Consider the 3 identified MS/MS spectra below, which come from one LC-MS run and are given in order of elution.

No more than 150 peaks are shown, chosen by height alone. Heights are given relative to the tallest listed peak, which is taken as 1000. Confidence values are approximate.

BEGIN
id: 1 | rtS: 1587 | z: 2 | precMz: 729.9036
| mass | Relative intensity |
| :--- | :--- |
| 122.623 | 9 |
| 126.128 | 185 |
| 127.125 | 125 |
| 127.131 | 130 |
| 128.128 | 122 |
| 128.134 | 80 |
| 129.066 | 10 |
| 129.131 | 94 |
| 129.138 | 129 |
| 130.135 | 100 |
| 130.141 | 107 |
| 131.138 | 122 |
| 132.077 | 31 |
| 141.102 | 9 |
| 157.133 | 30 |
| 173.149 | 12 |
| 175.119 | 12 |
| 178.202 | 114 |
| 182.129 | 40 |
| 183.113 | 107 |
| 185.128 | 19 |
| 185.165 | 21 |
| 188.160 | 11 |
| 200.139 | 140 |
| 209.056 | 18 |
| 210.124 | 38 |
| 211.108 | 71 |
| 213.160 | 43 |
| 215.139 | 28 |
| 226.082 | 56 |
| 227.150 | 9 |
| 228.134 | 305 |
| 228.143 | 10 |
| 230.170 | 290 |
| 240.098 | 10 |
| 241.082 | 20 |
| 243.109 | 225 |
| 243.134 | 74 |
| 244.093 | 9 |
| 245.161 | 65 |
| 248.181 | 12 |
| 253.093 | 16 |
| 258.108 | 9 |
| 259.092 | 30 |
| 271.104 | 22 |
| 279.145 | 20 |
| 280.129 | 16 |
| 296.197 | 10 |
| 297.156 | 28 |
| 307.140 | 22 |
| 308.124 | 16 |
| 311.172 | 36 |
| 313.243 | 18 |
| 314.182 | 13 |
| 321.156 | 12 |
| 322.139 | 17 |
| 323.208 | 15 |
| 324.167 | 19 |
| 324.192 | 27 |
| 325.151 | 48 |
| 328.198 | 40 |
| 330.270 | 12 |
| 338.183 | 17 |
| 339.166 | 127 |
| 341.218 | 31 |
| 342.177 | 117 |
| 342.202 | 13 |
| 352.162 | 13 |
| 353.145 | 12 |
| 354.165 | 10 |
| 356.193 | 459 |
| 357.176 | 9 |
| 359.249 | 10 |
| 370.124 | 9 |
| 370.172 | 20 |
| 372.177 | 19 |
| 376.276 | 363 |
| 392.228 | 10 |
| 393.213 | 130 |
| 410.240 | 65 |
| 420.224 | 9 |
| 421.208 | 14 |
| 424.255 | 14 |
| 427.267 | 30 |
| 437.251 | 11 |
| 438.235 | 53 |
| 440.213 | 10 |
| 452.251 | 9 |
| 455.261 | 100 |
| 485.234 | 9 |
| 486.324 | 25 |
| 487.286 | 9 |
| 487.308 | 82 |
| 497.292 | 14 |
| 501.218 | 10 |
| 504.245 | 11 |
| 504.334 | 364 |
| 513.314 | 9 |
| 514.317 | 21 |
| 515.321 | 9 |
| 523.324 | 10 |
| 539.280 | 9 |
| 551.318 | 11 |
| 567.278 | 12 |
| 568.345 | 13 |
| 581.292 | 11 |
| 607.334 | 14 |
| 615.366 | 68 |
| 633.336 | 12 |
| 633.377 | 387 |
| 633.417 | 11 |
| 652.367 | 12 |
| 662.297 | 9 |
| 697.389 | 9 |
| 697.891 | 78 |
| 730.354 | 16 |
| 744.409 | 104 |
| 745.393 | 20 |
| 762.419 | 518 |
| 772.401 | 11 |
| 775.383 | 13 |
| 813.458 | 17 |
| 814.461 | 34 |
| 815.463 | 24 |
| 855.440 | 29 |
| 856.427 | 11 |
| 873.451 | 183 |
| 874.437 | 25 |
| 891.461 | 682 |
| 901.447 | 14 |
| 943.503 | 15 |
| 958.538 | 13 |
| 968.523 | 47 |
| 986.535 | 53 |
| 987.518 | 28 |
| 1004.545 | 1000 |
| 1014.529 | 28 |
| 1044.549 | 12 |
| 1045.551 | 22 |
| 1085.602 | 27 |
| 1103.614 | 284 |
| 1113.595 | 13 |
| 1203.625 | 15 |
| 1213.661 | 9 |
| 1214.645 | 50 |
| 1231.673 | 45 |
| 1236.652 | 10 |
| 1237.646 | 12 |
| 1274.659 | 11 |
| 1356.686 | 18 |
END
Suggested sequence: LNQVLEEEQK[TMT6plex] 99%
Molecular formula: C60[13C]4H108N15[15N]O22
Explained intensity: 81%
Bond coverage: 8 of 9
Marked peaks:
* 376.28 = y1
* 504.33 = y2
* 633.38 = y3
* 762.42 = y4
* 891.46 = y5
* 1004.55 = y6
* 1103.61 = y7
* 1231.67 = y8
* 228.13 = b2
* 356.19 = b3
* 455.26 = b4
* 568.35 = b5
* 697.39 = b6
* 359.25 = y1-NH3
* 486.32 = y2-H2O
* 487.31 = y2-NH3
* 615.37 = y3-H2O
* 744.41 = y4-H2O
* 745.39 = y4-NH3
* 873.45 = y5-H2O
* 874.44 = y5-NH3
* 986.54 = y6-H2O
* 987.52 = y6-NH3
* 1085.60 = y7-H2O
* 1213.66 = y8-H2O
* 1214.65 = y8-NH3
* 607.33 = y8-H2O²⁺
* 210.12 = b2-H2O
* 211.11 = b2-NH3
* 338.18 = b3-H2O
* 339.17 = b3-NH3
* 437.25 = b4-H2O
* 438.24 = b4-NH3
* 551.32 = b5-NH3
* 200.14 = a2
* 328.20 = a3
* 427.27 = a4
* 185.17 = int. VL-CO
* 213.16 = int. VL
* 215.14 = int. LE-CO
* 240.10 = int. EQ-H2O
* 241.08 = int. EE-H2O
* 243.11 = int. NQ
* 243.13 = int. LE
* 258.11 = int. EQ
* 259.09 = int. EE
* 324.19 = int. VLE-H2O
* 341.22 = int. QVL
* 342.18 = int. NQV
* 342.20 = int. VLE
* 354.17 = int. LEE-H2O
* 372.18 = int. LEE
* 501.22 = int. LEEE
* 230.17 = cleaved tag
* 126.13 = reporter ion
* 127.13 = reporter ion
* 127.13 = reporter ion
* 128.13 = reporter ion
* 128.13 = reporter ion
* 129.13 = reporter ion
* 129.14 = reporter ion
* 130.14 = reporter ion
* 130.14 = reporter ion
* 131.14 = reporter ion

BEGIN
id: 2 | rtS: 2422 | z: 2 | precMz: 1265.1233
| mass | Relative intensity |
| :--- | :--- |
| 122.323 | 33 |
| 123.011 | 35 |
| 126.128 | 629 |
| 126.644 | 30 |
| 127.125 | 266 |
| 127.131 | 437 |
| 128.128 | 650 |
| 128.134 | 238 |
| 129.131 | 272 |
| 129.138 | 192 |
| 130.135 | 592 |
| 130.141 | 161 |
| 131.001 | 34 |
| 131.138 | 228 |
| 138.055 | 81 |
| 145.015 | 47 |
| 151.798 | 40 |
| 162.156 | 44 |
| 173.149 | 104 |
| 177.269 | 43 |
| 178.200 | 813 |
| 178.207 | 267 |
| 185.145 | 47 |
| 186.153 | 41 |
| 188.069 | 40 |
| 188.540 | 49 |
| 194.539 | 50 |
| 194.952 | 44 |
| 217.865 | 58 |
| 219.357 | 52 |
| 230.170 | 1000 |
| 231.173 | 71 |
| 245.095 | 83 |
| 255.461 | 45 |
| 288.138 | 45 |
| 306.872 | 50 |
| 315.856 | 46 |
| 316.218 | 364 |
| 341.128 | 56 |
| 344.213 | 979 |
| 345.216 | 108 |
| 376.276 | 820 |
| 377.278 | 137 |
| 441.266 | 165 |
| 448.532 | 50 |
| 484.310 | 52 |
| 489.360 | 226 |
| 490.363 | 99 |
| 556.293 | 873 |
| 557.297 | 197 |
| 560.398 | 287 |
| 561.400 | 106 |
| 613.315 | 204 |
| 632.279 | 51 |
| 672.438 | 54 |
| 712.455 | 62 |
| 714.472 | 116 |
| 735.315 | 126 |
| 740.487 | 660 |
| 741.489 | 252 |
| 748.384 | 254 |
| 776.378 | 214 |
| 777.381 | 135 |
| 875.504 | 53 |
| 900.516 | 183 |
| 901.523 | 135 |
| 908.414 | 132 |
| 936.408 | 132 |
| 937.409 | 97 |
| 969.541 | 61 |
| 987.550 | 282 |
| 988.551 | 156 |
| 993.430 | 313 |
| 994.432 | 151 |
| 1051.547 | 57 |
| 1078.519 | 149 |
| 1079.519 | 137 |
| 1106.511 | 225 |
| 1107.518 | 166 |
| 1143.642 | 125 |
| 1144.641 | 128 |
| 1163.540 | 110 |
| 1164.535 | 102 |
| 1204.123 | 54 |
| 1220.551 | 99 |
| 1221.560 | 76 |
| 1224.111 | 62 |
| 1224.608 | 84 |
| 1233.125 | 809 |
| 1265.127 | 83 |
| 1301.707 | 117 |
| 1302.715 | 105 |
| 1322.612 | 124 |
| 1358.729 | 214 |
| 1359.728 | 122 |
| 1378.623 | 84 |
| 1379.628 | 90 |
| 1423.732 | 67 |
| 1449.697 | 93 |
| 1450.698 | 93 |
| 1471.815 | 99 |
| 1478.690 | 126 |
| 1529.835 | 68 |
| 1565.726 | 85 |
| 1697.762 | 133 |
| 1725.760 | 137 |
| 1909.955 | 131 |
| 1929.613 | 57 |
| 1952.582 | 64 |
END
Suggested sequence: [TMT6plex]-NPDGYC[Carbamidomethyl]GLGGTGVSC[Carbamidomethyl]PM[Oxidation]AIK[TMT6plex] isolated at M+1 98%
Molecular formula: C101[13C]8H176N26[15N]2O34S3
Explained intensity: 74%
Bond coverage: 15 of 19
Marked peaks:
* 376.28 = y1
* 489.36 = y2
* 560.40 = y3
* 1051.55 = y7
* 344.21 = b1
* 441.27 = b2
* 556.29 = b3
* 613.32 = b4
* 776.38 = b5
* 936.41 = b6
* 993.43 = b7
* 1106.51 = b8
* 1163.54 = b9
* 1220.55 = b10
* 1378.62 = b12
* 740.49 = y5-CH4SO
* 900.52 = y6-CH4SO
* 987.55 = y7-CH4SO
* 1143.64 = y9-CH4SO
* 1301.71 = y11-CH4SO
* 1358.73 = y12-CH4SO
* 1471.82 = y13-CH4SO
* 316.22 = a1
* 748.38 = a5
* 908.41 = a6
* 1078.52 = a8
* 230.17 = cleaved tag
* 126.13 = reporter ion
* 127.13 = reporter ion
* 127.13 = reporter ion
* 128.13 = reporter ion
* 128.13 = reporter ion
* 129.13 = reporter ion
* 129.14 = reporter ion
* 130.14 = reporter ion
* 130.14 = reporter ion
* 131.14 = reporter ion
* 231.17 = cleaved tag+i
* 345.22 = b1+i
* 377.28 = y1+i
* 490.36 = y2+i
* 557.30 = b3+i
* 561.40 = y3+i
* 741.49 = y5-CH4SO+i
* 777.38 = b5+i
* 901.52 = y6-CH4SO+i
* 937.41 = b6+i
* 988.55 = y7-CH4SO+i
* 994.43 = b7+i
* 1079.52 = a8+i
* 1107.52 = b8+i
* 1144.64 = y9-CH4SO+i
* 1164.54 = b9+i
* 1221.56 = b10+i
* 1302.72 = y11-CH4SO+i
* 1359.73 = y12-CH4SO+i
* 1379.63 = b12+i

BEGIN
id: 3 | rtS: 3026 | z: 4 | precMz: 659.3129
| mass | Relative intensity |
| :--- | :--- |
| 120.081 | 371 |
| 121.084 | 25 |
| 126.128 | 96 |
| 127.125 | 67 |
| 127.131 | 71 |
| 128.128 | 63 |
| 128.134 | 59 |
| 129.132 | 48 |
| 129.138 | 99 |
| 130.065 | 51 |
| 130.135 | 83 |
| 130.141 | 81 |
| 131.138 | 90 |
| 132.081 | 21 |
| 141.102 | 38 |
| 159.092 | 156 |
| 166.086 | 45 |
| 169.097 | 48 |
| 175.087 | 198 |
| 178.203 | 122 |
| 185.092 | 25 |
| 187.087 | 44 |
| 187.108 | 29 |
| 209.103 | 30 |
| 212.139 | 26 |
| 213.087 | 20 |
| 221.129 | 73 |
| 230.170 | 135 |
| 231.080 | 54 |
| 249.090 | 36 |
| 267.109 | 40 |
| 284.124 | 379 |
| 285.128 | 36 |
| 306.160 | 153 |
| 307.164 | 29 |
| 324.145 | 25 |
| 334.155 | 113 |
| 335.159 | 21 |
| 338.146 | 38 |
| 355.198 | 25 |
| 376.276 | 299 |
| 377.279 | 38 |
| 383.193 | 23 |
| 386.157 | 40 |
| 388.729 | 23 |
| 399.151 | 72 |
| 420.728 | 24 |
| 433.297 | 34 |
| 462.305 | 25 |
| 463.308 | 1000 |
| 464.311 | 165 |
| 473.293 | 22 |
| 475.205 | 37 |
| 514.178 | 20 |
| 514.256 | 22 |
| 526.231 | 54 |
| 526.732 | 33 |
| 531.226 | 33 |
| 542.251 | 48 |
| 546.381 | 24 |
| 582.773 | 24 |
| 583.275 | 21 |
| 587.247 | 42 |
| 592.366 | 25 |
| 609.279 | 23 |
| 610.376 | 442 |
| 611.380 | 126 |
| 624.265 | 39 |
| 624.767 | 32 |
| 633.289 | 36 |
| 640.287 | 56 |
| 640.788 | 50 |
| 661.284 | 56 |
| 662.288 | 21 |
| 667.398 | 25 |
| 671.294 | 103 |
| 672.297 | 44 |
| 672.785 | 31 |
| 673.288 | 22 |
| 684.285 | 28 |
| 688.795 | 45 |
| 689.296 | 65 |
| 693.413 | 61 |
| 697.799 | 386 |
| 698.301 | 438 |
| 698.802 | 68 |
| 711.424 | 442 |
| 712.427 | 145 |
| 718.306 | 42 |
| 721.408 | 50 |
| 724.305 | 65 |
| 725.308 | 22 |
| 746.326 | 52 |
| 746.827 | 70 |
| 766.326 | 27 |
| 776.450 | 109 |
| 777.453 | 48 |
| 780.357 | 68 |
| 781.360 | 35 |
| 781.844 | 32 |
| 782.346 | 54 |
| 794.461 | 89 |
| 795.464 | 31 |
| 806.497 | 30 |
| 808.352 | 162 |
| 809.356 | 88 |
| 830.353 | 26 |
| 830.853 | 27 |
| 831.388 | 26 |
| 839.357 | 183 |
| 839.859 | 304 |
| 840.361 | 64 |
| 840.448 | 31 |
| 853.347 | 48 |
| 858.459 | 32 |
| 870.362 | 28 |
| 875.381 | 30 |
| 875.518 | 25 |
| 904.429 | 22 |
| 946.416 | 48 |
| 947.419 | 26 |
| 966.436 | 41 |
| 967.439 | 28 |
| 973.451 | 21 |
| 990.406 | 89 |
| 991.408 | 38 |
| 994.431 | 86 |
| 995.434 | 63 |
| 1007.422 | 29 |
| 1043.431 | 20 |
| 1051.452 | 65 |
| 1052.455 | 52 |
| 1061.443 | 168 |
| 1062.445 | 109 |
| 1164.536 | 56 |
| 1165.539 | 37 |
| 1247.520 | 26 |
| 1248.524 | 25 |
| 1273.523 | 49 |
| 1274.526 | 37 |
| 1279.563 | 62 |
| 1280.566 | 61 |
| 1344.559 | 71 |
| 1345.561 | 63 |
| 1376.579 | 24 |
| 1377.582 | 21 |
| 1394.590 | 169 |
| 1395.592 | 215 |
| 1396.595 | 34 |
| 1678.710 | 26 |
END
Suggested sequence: FWAHEHWGLDDPADVM[Oxidation]TFSK[TMT6plex] 99%
Molecular formula: C119[13C]4H169N28[15N]O34S
Explained intensity: 78%
Bond coverage: 17 of 19
Marked peaks:
* 376.28 = y1
* 463.31 = y2
* 610.38 = y3
* 711.42 = y4
* 858.46 = y5
* 334.16 = b2
* 542.25 = b4
* 671.29 = b5
* 808.35 = b6
* 994.43 = b7
* 1051.45 = b8
* 526.23 = b8²⁺
* 1164.54 = b9
* 582.77 = b9²⁺
* 1279.56 = b10
* 640.29 = b10²⁺
* 1394.59 = b11
* 697.80 = b11²⁺
* 746.33 = b12²⁺
* 781.84 = b13²⁺
* 839.36 = b14²⁺
* 592.37 = y3-H2O
* 693.41 = y4-H2O
* 794.46 = y5-CH4SO
* 840.45 = y5-H2O
* 420.73 = y5-H2O²⁺
* 1376.58 = b11-H2O
* 688.80 = b11-H2O²⁺
* 830.35 = b14-H2O²⁺
* 306.16 = a2
* 514.26 = a4
* 780.36 = a6
* 966.44 = a7
* 141.10 = int. PA-CO
* 169.10 = int. PA
* 185.09 = int. DP-CO
* 209.10 = int. AH
* 213.09 = int. DP
* 231.08 = int. M[Oxidation]T-H2O
* 249.09 = int. M[Oxidation]T
* 267.11 = int. HE
* 284.12 = int. DPA
* 324.15 = int. HW
* 338.15 = int. AHE
* 383.19 = int. PADV
* 399.15 = int. DDPA
* 475.21 = int. AHEH
* 120.08 = imm(F)
* 159.09 = imm(W)
* 230.17 = cleaved tag
* 126.13 = reporter ion
* 127.13 = reporter ion
* 127.13 = reporter ion
* 128.13 = reporter ion
* 128.13 = reporter ion
* 129.13 = reporter ion
* 129.14 = reporter ion
* 130.14 = reporter ion
* 130.14 = reporter ion
* 131.14 = reporter ion
* 121.08 = imm(F)+i
* 285.13 = int. DPA+i
* 307.16 = a2+i
* 335.16 = b2+i
* 377.28 = y1+i
* 464.31 = y2+i
* 526.73 = b8²⁺+i
* 583.28 = b9²⁺+i
* 611.38 = y3+i
* 640.79 = b10²⁺+i
* 672.30 = b5+i
* 689.30 = b11-H2O²⁺+i
* 698.30 = b11²⁺+i
* 698.80 = b11²⁺+2i
* 712.43 = y4+i
* 746.83 = b12²⁺+i
* 781.36 = a6+i
* 782.35 = b13²⁺+i
* 795.46 = y5-CH4SO+i
* 809.36 = b6+i
* 830.85 = b14-H2O²⁺+i
* 839.86 = b14²⁺+i
* 840.36 = b14²⁺+2i
* 967.44 = a7+i
* 995.43 = b7+i
* 1052.46 = b8+i
* 1165.54 = b9+i
* 1280.57 = b10+i
* 1377.58 = b11-H2O+i
* 1395.59 = b11+i
* 1396.60 = b11+2i

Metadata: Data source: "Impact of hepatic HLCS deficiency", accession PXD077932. Source species: Mus musculus. Recorded for this sample: run type: fraction series; material: liver; genotype: Hlcs floxed; time: 24 h fasted; tmt mix: eGFP-injected control and iCre-injected Hlcs liver knockout; fraction: 2. Peptides were generated by digestion with trypsin. The spectra come from Orbitrap Fusion Lumos, and fragmentation was by HCD.